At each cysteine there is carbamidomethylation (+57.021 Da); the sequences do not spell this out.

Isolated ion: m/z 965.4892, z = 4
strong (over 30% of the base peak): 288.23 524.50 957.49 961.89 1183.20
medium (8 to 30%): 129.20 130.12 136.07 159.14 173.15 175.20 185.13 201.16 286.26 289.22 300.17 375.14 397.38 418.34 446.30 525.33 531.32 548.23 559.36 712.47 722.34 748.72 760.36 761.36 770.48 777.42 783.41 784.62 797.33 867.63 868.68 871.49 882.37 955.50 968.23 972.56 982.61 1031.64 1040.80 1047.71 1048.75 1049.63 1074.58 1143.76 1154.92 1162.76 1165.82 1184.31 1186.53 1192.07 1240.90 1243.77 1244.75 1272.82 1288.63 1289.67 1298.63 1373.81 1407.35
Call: RLWQGEVIFNHDGPIGNYQVLFLDPDFREDIR, probability 90%
Modified residues: none
Chemical formula: C177H260N48O50
Calculated mass: 3857.9278 Da
Precursor mass error: -0.0 ppm
Matched intensity: 33%
Cleavages seen: 8 of 31
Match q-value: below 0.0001
Neutral mass: 3857.928 Da
Residues the ladder does not order: R1-E6, V7-I8, F9-N10, H11-D12, G13-D24, P25-D26, F27-D30
Annotated peaks:
a1 129.20
imm Y 136.07
imm W 159.14
y1 175.20
y2 288.23
y6++ 418.34
y8++ 524.50
b12++ 748.72
b6 770.48
b15++ or y14++ 882.37
b8 982.61
y8 1047.71
y9 or b20++ 1162.76
b10 1243.77
b10 isotope 1244.75

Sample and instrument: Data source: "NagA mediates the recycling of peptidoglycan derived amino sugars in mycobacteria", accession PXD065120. The biological source of the sample is Mycolicibacterium smegmatis. Sample conditions: material: whole cells; medium: Middlebrook 7H9; time: mid-exponential phase (OD600 0.8); genotype: wild type. The protease used was trypsin. Instrument used: Orbitrap Fusion. Expect fragment mass errors of up to 0.5 m/z.